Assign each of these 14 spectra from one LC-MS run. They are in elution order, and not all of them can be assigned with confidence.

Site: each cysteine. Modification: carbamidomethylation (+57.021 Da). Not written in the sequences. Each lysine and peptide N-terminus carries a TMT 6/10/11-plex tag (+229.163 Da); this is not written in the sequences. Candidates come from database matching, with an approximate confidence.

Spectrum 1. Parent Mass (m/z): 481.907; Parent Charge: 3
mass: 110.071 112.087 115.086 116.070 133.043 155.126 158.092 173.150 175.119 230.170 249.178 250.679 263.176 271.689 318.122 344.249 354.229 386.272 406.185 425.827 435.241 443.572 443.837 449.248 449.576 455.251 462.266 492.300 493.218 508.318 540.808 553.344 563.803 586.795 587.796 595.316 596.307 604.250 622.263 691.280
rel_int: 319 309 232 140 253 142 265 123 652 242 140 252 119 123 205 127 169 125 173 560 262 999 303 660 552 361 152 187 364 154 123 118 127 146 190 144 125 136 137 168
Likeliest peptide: RRLS(ph)ESACR (high, 95%)
Ion assignments:
mz,ion
449.248,prec-H3PO4^3
175.119,y1
493.218,y4
112.087,imm(R-NH3)
158.092,y1-NH3
133.043,imm(C(cam))
230.170,whole tag
318.122,y2-NH3
406.185,y3
691.280,y6-H3PO4
622.263,y5
604.250,y5-H2O
386.272,b1
271.689,b2^2
263.176,b2-NH3^2

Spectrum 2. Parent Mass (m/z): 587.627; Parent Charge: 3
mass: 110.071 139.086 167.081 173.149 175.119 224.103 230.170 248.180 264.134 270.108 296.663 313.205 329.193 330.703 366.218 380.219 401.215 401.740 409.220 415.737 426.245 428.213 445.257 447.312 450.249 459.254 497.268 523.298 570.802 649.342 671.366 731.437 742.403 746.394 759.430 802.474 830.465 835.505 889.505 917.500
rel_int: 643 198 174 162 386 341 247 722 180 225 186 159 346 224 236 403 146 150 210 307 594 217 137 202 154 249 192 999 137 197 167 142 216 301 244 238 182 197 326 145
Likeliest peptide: RGSSAAASPGS(ph)PPPGR (very high, 99%)
Ion assignments:
mz,ion
523.298,y5
426.245,y4
380.219,b6^2
175.119,y1
329.193,y3
889.505,a8
415.737,b7^2
746.394,y8-H3PO4
459.254,b8^2
230.170,whole tag
759.430,b6
802.474,a7
742.403,b6-NH3
409.220,y4-NH3
649.342,y7-H3PO4
296.663,y6-H3PO4^2
830.465,b7
671.366,b5-NH3
450.249,b8-H2O^2
917.500,b8
731.437,a6
570.802,b11-H3PO4^2

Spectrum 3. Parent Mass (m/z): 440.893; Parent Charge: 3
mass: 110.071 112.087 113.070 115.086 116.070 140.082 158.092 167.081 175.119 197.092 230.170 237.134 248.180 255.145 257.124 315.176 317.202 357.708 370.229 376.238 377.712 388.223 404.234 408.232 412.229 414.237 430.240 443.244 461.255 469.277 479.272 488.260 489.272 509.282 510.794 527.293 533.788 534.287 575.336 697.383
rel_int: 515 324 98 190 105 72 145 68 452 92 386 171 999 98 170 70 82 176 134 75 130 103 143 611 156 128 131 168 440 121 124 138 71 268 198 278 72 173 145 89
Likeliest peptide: SSGPRPPS(ph)AR (very high, 99%)
Ion assignments:
mz,ion
408.232,prec-H3PO4^3
175.119,y1
461.255,b3
230.170,whole tag
112.087,imm(R-NH3)
509.282,y5-H3PO4
357.708,b5^2
443.244,b3-H2O
412.229,y4-H3PO4
158.092,y1-NH3
404.234,b2
255.145,y5-H3PO4^2
697.383,b5-NH3
317.202,b1
376.238,a2
489.272,b8-H3PO4^2
315.176,y3-H3PO4

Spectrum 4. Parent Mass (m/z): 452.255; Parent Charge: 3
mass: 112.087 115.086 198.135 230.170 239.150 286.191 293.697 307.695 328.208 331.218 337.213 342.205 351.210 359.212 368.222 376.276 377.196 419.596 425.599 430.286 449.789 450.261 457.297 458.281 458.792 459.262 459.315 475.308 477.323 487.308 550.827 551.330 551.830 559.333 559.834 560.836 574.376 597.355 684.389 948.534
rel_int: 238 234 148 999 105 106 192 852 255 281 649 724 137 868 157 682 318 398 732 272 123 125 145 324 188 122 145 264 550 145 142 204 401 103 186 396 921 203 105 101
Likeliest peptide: EVRS(ph)PTK (very high, 99%)
Ion assignments:
mz,ion
230.170,whole tag
574.376,y3
359.212,b1
307.695,b3^2
342.205,b4-H3PO4^2
376.276,y1
477.323,y2
419.596,prec-H3PO4^3
458.281,b2
331.218,a1
430.286,a2
112.087,imm(R-NH3)
597.355,b3-NH3
459.315,y2-H2O
449.789,y6-H3PO4^2

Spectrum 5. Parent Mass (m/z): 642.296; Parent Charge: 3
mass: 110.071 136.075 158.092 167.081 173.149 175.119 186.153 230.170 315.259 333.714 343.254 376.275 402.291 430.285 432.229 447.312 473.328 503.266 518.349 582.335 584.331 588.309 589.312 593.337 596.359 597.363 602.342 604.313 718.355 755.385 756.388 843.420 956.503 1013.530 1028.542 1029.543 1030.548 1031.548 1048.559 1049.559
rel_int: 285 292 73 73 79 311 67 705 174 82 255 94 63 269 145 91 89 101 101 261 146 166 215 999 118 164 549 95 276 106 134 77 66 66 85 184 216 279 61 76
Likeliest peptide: SDATNYASHS(ph)PPVNR (low, 45%); SDATNY(ph)ASHSPPVNR (very low, 20%); SDATNYAS(ph)HSPPVNR (very low, 20%)
Ion assignments (first sequence):
mz,ion
230.170,whole tag
175.119,y1
136.075,imm(Y)
110.071,imm(H)
718.355,b5
582.335,y5
432.229,b2
503.266,b3
604.313,b4
158.092,y1-NH3

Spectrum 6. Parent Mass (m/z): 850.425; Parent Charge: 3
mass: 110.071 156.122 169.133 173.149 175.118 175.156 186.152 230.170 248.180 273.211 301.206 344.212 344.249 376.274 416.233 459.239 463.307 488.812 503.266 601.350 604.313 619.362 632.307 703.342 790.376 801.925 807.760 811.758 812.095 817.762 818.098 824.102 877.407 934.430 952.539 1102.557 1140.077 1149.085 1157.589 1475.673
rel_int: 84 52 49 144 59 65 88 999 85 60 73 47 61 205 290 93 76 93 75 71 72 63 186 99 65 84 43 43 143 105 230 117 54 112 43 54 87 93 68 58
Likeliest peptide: ADSEASSGPVTEDKSS(ph)SK (low, 45%); ADSEASSGPVTEDKS(ph)SSK (low, 45%)
Ion assignments (first sequence):
mz,ion
230.170,whole tag
416.233,b2
818.098,prec-H3PO4^3 13C
376.274,y1
632.307,b4
934.430,b8
817.762,prec-H3PO4^3
703.342,b5
488.812,y5-H3PO4^2
463.307,y2
503.266,b3
301.206,b1
604.313,a4
790.376,b6
619.362,y4-H3PO4
273.211,a1
1475.673,b13
877.407,b7

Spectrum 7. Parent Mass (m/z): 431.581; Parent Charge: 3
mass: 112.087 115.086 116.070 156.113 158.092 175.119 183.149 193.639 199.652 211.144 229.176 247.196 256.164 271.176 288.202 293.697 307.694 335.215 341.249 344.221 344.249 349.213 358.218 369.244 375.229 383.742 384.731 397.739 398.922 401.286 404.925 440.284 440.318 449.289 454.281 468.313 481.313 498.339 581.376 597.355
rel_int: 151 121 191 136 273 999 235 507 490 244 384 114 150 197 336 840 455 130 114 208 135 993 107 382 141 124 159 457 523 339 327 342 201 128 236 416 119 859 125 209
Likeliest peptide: RLDT(ph)PLLR (very high, 99%)
Ion assignments:
mz,ion
175.119,y1
349.213,b4-H3PO4^2
498.339,y4
398.922,prec-H3PO4^3
193.639,b1^2
397.739,b5-H3PO4^2
307.694,b3^2
401.286,y3
288.202,y2
158.092,y1-NH3
211.144,internal PL
454.281,b6-H3PO4^2
183.149,internal PL-CO
597.355,b3-NH3
271.176,y2-NH3
112.087,imm(R-NH3)
581.376,y5-H3PO4
481.313,y4-NH3

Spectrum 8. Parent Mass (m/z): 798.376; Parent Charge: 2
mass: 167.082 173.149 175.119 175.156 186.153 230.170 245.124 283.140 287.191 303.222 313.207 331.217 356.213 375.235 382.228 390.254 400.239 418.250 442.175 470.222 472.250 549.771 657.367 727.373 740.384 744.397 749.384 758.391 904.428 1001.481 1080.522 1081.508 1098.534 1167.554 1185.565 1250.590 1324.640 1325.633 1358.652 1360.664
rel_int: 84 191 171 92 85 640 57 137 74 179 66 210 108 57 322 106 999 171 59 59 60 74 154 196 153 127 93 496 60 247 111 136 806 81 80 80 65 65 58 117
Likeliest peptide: TS(ph)PPCSPANLSR (very high, 98%)
Ion assignments:
mz,ion
400.239,b2-H3PO4
1098.534,y10
230.170,whole tag
1001.481,y9
331.217,b1
727.373,y7-NH3
303.222,a1
175.119,y1
657.367,y6
283.140,internal PAN
1081.508,y10-NH3
744.397,y7
1080.522,y10-H2O
749.384,prec-H3PO4^2
1167.554,y11-H3PO4
549.771,y10^2
472.250,y4-NH3
904.428,y8
442.175,internal PPCS
470.222,a2
245.124,y2-NH3
375.235,y3

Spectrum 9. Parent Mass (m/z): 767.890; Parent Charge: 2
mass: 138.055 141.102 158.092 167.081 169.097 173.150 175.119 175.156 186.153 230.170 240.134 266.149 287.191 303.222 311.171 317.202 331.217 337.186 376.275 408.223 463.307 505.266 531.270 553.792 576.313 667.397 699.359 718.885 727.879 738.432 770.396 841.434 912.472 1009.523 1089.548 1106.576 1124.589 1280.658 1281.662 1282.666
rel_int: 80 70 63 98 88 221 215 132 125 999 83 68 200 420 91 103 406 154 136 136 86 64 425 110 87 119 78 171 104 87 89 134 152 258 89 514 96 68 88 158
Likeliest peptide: TPPAAAVS(ph)PMQR (high, 90%)
Ion assignments:
mz,ion
230.170,whole tag
1106.576,y11-H3PO4
531.270,y4
303.222,a1
331.217,b1
1009.523,y10-H3PO4
175.119,y1
337.186,internal PPAA
912.472,y9-H3PO4
408.223,internal PPAAA
841.434,y8-H3PO4
667.397,b5
553.792,y11-H3PO4^2
311.171,internal PAAA
770.396,y7-H3PO4
169.097,internal PA
738.432,b6
240.134,internal PAA
699.359,y6-H3PO4
141.102,internal PA-CO
266.149,internal PPA
505.266,y10-H3PO4^2
158.092,y1-NH3

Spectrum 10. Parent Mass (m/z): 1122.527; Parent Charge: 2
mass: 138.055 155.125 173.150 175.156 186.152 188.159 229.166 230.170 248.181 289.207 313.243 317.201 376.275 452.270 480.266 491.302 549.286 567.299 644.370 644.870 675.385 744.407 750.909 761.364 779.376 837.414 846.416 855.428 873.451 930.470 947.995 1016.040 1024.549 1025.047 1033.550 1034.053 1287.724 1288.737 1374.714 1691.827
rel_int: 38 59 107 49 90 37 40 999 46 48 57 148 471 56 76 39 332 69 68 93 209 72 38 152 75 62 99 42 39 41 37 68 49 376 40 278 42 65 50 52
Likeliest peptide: SYS(ph)PDGKES(ph)PSDK (very high, 99%)
Ion assignments:
mz,ion
230.170,whole tag
376.275,y1
549.286,b3-H3PO4
675.385,y4
761.364,b5-H3PO4
317.201,b1
644.870,y8-H3PO4^2 13C
480.266,b2
744.407,y5-H3PO4
644.370,y8-H3PO4^2
1288.737,y8-H3PO4 13C
452.270,a2
289.207,a1
1287.724,y8-H3PO4
491.302,y2
873.451,y6-H3PO4

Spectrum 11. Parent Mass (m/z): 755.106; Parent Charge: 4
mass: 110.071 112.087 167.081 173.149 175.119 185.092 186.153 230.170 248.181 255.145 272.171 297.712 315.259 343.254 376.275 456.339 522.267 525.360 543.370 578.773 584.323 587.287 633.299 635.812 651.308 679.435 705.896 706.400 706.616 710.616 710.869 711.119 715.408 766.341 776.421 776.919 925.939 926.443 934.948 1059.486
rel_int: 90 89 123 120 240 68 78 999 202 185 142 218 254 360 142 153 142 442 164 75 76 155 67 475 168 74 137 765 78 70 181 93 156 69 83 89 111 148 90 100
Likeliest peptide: IIS(ph)PGSSTPSSTRS(ph)PPPGRDESYPR (low, 40%); IISPGS(ph)STPSSTRS(ph)PPPGRDESYPR (very low, 5%); IIS(ph)PGSST(ph)PSSTRSPPPGRDESYPR (very low, 5%); IISPGSST(ph)PSSTRS(ph)PPPGRDESYPR (very low, 5%)
Ion assignments (first sequence):
mz,ion
230.170,whole tag
635.812,y11^2
525.360,b3-H3PO4
343.254,b1
315.259,a1
175.119,y1
255.145,y2-NH3
651.308,y5
587.287,y10^2
456.339,b2
272.171,y2
522.267,y4
167.081,internal PS-H2O
1059.486,y9-NH3
112.087,imm(R-NH3)
578.773,y10-NH3^2
679.435,b5-H3PO4
766.341,y6
185.092,internal PS
633.299,y5-H2O

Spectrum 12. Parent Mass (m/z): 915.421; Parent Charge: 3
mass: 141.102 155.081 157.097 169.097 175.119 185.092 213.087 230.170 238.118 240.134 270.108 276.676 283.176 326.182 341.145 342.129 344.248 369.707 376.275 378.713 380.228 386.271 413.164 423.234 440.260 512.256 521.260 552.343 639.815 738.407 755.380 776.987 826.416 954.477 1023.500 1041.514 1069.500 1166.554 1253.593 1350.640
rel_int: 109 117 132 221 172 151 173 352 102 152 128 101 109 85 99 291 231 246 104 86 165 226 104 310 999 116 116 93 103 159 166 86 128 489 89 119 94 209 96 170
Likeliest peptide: RPS(ph)ADSESPGTPSPDGAAWEPPAR (very high, 98%)
Ion assignments:
mz,ion
440.260,y4
954.477,y9
230.170,whole tag
423.234,y4-NH3
369.707,b5-H3PO4^2
386.271,b1
169.097,internal PA
1166.554,y11
213.087,internal PD
175.119,y1
1350.640,y13
755.380,y6
738.407,b5-H3PO4
185.092,internal SP
157.097,internal SP-CO
270.108,internal PDG
826.416,y7
1041.514,b8-H3PO4
155.081,internal PG
521.260,b8-H3PO4^2
141.102,internal PA-CO
276.676,b3-H3PO4^2
341.145,internal PDGA
1253.593,y12
1069.500,y10
552.343,b3-H3PO4
326.182,y3-NH3

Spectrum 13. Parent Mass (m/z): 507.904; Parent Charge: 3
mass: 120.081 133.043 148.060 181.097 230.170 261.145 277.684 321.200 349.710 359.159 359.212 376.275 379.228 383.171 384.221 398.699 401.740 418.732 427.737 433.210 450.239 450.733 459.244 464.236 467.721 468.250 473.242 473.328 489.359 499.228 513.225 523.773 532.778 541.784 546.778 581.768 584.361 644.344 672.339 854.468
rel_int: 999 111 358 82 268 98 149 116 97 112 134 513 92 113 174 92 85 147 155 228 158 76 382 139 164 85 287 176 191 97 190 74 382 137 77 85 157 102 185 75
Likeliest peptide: RVS(ph)SGSCFALE (high, 90%); RVSS(ph)GSCFALE (very low, 10%)
Ion assignments (first sequence):
mz,ion
120.081,imm(F)
148.060,y1
473.242,b7-H3PO4^2
230.170,whole tag
433.210,b6-H2O^2
513.225,b7-H2O^2
277.684,b3-H3PO4^2
321.200,b4-H3PO4^2
133.043,imm(C(cam))
261.145,y2
349.710,b5-H3PO4^2
398.699,b5^2
546.778,b8-H3PO4^2

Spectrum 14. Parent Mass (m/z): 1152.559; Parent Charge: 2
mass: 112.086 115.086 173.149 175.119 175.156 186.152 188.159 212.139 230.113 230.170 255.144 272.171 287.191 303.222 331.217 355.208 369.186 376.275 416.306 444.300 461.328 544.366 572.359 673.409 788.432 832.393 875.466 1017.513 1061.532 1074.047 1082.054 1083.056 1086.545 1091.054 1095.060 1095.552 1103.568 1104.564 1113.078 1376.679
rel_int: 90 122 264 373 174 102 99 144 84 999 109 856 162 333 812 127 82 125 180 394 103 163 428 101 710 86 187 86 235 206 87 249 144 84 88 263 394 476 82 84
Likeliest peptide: TLQTDSIDSFETQRT(ph)PR (high, 85%); TLQTDSIDS(ph)FETQRTPR (very low, 10%)
Ion assignments (first sequence):
mz,ion
230.170,whole tag
272.171,y2
331.217,b1
788.432,b5
1104.564,b8 13C
572.359,b3
444.300,b2
1103.568,b8
175.119,y1
303.222,a1
875.466,b6
416.306,a2
544.366,a3
1086.545,b8-NH3
355.208,y3-H3PO4
255.144,y2-NH3
673.409,b4
112.086,imm(R-NH3)
230.113,internal QT

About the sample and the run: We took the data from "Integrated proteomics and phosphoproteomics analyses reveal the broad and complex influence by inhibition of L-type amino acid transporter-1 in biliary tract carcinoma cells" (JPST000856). Sample: Homo sapiens. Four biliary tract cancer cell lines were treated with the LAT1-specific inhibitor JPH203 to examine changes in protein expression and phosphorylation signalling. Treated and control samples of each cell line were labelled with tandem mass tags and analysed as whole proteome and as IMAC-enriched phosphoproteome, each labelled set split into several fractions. Sample conditions: strain: HuCCT1; material: biliary tract cancer cells; extract: IMAC phosphopeptide enrichment. Protease used: trypsin. Acquisition was done on Q Exactive.